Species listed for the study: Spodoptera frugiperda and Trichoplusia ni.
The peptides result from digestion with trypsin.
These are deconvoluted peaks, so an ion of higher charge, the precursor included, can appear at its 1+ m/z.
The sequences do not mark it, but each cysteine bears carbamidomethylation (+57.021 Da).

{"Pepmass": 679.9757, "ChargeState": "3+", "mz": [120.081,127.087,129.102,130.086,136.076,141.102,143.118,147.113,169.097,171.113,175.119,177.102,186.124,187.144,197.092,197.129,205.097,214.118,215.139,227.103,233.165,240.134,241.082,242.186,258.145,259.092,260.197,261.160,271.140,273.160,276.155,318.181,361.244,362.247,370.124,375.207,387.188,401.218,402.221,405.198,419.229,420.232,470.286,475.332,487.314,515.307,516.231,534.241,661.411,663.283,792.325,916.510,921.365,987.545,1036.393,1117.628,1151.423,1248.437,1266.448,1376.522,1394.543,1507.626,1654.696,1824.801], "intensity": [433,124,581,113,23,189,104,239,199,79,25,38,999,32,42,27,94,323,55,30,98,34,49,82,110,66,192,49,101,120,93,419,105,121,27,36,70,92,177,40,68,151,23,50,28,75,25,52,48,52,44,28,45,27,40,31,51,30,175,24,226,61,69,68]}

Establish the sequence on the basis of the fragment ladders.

The precursor ion at m/z 679.9757 carries charge 3+, so its neutral mass is 2036.905 Da.

y series, reading in from the C-terminus, initial value water plus a proton (19.018):
y1 147.113: +128.095 = K
y2 276.155: +129.042 = E
y3 405.198: +129.043 = E
y4 534.241: +129.043 = E
y5 663.283: +129.042 = E
y6 792.325: +129.042 = E
y7 921.365: +129.040 = E
y8 1036.393: +115.028 = D
y9 1151.423: +115.030 = D
y10 1266.448: +115.025 = D
y11 1394.543: +128.095 = K
y12 1507.626: +113.083 = L/I
y13 1654.696: +147.070 = F
y15 1824.801: +170.105 = a gap that fits A + V, or G + L/I (order open)
Intact peptide (MH+) less the final y ion: 213.11 = a gap that fits G + R, or N + V (order open)

Reading the b ions from the N-terminus, with a proton (1.007) as the start:
b2 214.118: +213.111 = a gap that fits G + R, or N + V (order open)
b3 271.140: +57.022 = G

b 271.140 plus y 1654.696 differs from the neutral mass plus two protons by 113.08 = L/I

Reading, N- to C-terminus: [gap 213.111]GLFLKDDDEEEEEEK (unresolved stretches are given as masses). L stands for leucine or isoleucine, which have the same mass.

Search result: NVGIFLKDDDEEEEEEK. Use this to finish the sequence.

213.111 Da is NV, whose residues add up to 213.111.
Calculated mass 2036.906 Da; observed 2036.905 Da.

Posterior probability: 0.99
Peak annotations:
m/z 186.12: a2
m/z 129.10: y1-H2O
m/z 120.08: imm. F
m/z 318.18: int(GIF)
m/z 214.12: b2
m/z 147.11: y1
m/z 1394.54: y11
m/z 1266.45: y10
m/z 130.09: y1-NH3
m/z 258.15: y2-H2O
m/z 143.12: int(GI-CO)
m/z 271.14: b3
m/z 233.17: int(IF-CO)
m/z 276.16: y2
m/z 242.19: int(LK)
m/z 171.11: int(GI)
m/z 387.19: y3-H2O
m/z 1654.70: y13
m/z 1824.80: y15
m/z 259.09: int(EE)
m/z 1507.63: y12
m/z 663.28: y5
m/z 534.24: y4
m/z 1151.42: y9
m/z 261.16: int(IF)
m/z 241.08: int(EE-H2O)
m/z 921.37: y7
m/z 792.33: y6
m/z 197.09: b2-NH3
m/z 405.20: y3
m/z 1036.39: y8
m/z 1248.44: y10-H2O
m/z 516.23: y4-H2O
m/z 1376.52: y11-H2O